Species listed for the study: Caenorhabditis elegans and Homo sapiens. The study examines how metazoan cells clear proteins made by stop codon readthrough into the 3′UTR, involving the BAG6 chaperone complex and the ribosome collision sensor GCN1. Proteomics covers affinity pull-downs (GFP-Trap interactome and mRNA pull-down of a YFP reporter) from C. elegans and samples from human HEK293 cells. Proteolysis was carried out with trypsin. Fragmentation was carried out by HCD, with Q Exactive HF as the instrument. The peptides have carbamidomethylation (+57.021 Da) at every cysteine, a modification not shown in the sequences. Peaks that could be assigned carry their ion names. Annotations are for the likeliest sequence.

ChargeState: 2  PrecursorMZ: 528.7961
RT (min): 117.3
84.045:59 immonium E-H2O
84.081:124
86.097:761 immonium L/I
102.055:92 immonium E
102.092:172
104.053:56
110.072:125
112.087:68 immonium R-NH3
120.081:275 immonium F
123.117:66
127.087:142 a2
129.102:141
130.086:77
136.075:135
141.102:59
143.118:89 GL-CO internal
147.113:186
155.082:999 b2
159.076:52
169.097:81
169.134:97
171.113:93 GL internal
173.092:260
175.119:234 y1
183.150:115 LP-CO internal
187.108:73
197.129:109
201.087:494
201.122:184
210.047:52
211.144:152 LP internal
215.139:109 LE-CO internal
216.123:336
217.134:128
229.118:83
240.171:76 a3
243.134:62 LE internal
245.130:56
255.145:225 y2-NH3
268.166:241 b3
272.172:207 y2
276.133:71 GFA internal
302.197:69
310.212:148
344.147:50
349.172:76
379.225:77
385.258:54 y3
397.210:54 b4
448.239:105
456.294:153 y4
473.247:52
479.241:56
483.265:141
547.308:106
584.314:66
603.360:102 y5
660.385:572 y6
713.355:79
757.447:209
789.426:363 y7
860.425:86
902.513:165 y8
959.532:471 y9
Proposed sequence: PGLEGFALPR
Probability correct: 99%
Mods: none
Formula: C49H77N13O13
Precursor error: +1.2 ppm
Matched intensity: 57%
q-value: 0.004
Measured neutral mass: 1055.578 Da
Residues whose order the peaks leave open: none